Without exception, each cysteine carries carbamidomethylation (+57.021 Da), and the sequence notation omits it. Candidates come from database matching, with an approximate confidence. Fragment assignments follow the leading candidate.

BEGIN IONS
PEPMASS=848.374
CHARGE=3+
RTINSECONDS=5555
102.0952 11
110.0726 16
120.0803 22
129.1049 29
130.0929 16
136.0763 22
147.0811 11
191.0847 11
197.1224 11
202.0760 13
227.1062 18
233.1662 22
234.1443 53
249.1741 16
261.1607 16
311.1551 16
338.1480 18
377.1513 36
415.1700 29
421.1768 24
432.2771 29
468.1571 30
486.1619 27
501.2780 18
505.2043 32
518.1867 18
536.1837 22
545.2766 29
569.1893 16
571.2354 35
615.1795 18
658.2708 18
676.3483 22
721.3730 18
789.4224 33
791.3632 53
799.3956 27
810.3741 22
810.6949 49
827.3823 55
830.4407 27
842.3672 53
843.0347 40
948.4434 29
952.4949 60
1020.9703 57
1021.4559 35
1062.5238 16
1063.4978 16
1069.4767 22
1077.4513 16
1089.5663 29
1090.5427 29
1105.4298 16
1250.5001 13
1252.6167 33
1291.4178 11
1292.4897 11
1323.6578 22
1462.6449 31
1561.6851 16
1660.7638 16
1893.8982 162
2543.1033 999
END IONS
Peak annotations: 110.0726 = Imm-H | 136.0763 = Imm-Y | 234.1443 = y2 | 338.1480 = b4-H2O | 432.2771 = y4 | 486.1619 = b5-NH3 | 545.2766 = y9 2+ | 571.2354 = int. PGGTEE | 676.3483 = y6 | 789.4224 = y7 | 791.3632 = y13 2+ | 842.3672 = p-H2O 3+ | 952.4949 = y8 | 1020.9703 = y18 2+ | 1089.5663 = y9 | 1252.6167 = y10 | 1323.6578 = y11 | 1893.8982 = y17 | 2543.1033 = p
Best hit: NGPSM[Oxidation]M[Oxidation]PGGTEEAYHYIEDVVSK (very high)
PTMs: oxidation on M5 and oxidation on M6
Share of listed intensity explained: 64%
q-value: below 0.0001
Measured neutral mass: 2542.100 Da
Order not fixed by the main ion series: N1-M5, P7-T10, E18-D19, S22-K23

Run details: Experimental condition: organism: Physcomitrella patens. Protease for the digest: trypsin. Instrument of acquisition: TripleTOF 5600.